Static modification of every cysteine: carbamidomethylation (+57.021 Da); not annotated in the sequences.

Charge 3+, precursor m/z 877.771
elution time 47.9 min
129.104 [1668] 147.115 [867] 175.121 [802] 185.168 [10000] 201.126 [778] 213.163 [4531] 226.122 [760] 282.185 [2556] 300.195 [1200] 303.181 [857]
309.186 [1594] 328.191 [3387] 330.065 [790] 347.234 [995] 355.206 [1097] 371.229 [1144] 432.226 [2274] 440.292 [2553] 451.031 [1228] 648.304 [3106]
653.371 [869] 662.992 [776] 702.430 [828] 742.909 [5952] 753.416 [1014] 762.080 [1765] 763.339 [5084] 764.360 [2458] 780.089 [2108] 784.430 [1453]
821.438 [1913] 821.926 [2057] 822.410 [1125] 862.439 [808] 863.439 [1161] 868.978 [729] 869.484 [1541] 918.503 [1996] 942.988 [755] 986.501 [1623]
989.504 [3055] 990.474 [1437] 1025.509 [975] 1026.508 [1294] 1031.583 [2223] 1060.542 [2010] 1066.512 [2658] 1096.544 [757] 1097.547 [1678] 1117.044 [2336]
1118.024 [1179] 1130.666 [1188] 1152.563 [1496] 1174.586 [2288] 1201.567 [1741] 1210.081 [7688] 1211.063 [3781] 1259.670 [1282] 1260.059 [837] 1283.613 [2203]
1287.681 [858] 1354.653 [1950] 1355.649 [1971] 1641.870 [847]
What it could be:
* IVDATCSNEPEKLNAILDTDEGAR | secure
Mods: only the fixed ones
Bond coverage: 16 of 23
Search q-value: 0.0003
Source protein: Aminopeptidase (BTBSAS_200005, A0A1D2L015)
Position in protein: 255-278
Measured neutral mass: 2630.291 Da
Order taken from the database: I1-V2, N8-E9, P10-K12, T19-D20, G22-A23
Annotated peaks:
ion	m/z
y(1)	175.121
a(2)	185.168
b(2)	213.163
a(3)	300.195
y(3)	303.181
b(3)	328.191
int. PEK	355.206
y(4)	432.226
y(6)	648.304
int. PEKLNA	653.371
y(7)	763.339
y(15)^2	821.438
y(17)^2	942.988
y(18)^2	986.501
y(9)	989.504
y(10)	1060.542
y(19)^2	1066.512
y(20)^2	1117.044
y(21)^2	1152.563
y(11)	1174.586
y(22)-NH3^2	1201.567
y(22)^2	1210.081
y(12)	1287.681
y(15)	1641.870
Likely co-fragmented peptide: IGTPQEVLSEGQAVTVK (2+), giving y(1) 147.115, y(3) 347.234, y(7) 702.430, y(9) 918.503, y(10) 1031.583

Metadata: Sample conditions: material: bacterial cells; medium: meat simulation medium; time: exponential growth phase. The peptides come from proteins digested with trypsin. Fragment spectra were generated by HCD and measured on Q Exactive HF-X.